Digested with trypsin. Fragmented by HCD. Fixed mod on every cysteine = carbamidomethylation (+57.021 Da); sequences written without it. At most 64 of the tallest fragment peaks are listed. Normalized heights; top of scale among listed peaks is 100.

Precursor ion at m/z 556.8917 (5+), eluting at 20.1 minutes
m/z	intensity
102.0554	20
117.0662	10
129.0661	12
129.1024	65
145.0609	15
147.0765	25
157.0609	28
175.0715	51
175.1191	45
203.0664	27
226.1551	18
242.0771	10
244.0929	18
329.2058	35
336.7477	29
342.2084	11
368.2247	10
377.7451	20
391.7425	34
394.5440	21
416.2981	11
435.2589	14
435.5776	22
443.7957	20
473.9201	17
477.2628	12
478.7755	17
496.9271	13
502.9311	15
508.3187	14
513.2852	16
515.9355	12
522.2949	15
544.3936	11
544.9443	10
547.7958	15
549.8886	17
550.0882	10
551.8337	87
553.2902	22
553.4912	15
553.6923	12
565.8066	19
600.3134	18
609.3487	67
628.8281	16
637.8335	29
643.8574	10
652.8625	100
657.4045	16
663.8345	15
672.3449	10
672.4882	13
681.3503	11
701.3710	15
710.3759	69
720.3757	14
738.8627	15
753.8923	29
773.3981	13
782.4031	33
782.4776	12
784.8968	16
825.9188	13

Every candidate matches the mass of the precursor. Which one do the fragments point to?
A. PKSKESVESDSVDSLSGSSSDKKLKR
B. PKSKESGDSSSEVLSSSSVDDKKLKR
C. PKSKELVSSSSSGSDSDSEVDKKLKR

Final answer: C, PKSKELVSSSSSGSDSDSEVDKKLKR. Series b and y, matched ions: 6 for A, 6 for B and 29 for C.

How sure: very high
Fragment matches: y1 (175.1191) | y3 (416.2981) | y4 (544.3936) | y5 (672.4882) | y5++ (336.7477) | y7++ (443.7957) | y8++ (508.3187) | y9++ (551.8337) | y9+++ (368.2247) | y10++ (609.3487) | y11++ (652.8625) | y11+++ (435.5776) | y12++ (710.3759) | y12+++ (473.9201) | y13++ (753.8923) | y13+++ (502.9311) | y14++ (782.4031) | y15++ (825.9188) | b2 (226.1551) | b6++ (342.2084) | b7 (782.4776) | b7++ (391.7425) | b8++ (435.2589) | b9++ (478.7755) | b10++ (522.2949) | b11++ (565.8066) | b13++ (637.8335) | b14++ (681.3503) | b15++ (738.8627) | y11-H2O++ (643.8574) | y12-H2O++ (701.3710) | y14-H2O++ (773.3981) | b10-H2O++ (513.2852) | b12-H2O++ (600.3134) | b13-H2O++ (628.8281) | b14-H2O++ (672.3449) | p-H2O^5 (553.2902) | p-NH3^5 (553.4912) | internal-SG-CO (117.0662) | internal-SG (145.0609) | internal-SS-CO (147.0765) | internal-SS-H2O (157.0609) | internal-SS (175.0715) | internal-SD (203.0664) | imm E (102.0554) | p-NH3^5 isotope (553.6923)